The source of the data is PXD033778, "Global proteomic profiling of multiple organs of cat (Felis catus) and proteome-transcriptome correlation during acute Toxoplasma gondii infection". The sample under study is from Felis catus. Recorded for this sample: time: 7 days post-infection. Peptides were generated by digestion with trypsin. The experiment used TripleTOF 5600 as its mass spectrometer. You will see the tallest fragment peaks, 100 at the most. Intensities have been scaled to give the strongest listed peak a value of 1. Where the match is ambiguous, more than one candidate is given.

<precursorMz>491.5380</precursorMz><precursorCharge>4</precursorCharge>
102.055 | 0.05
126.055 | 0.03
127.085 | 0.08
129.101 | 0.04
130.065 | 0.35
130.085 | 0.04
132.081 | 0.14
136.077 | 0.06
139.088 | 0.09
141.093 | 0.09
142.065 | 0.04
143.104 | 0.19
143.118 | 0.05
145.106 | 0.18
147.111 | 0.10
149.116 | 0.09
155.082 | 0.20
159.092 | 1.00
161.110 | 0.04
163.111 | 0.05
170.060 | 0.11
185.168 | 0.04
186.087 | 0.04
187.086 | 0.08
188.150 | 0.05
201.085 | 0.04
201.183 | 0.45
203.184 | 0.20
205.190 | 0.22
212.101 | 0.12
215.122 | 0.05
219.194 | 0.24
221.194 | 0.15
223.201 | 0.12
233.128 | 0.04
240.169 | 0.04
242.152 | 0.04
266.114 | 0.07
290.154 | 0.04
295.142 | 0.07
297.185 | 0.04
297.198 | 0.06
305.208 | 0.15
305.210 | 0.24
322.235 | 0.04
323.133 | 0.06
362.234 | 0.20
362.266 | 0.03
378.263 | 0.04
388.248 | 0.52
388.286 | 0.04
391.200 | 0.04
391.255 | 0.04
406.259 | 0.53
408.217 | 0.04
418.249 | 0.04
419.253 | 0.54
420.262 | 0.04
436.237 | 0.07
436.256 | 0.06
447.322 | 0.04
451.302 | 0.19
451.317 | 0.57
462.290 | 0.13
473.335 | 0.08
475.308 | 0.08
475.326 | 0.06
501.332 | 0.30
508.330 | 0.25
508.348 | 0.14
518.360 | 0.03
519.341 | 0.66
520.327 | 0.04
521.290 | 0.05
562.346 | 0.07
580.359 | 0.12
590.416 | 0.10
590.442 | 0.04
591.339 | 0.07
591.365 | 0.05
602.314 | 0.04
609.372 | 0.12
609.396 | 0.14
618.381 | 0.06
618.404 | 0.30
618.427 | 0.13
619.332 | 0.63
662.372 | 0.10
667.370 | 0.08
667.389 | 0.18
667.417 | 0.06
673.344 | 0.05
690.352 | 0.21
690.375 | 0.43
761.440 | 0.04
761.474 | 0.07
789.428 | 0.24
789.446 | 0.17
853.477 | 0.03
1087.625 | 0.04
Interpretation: (+304.21)-NAEAVLQGPGLTGK(+304.21) (almost certain)
Molecular formula: C72[13C]14H147N23[15N]2O26 | Theoretical neutral mass: 1962.1359 Da | Error: -6.6 ppm | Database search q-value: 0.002 | Protein match: FLII actin remodeling protein (FLII, A0ABI8AFV7) | Protein positions: 824-837
Matched peaks: y1 = 451.317 | y2 = 508.348 | y3 = 609.396 | b1 = 419.253 | b3 = 619.332 | b4 = 690.375 | b5 = 789.446 | b8 = 1087.625 | y5-H2O = 761.474 | b3-NH3 = 602.314 | b4-NH3 = 673.344 | a1 = 391.255 | a2 = 462.290 | a3 = 591.339 | imm. E = 102.055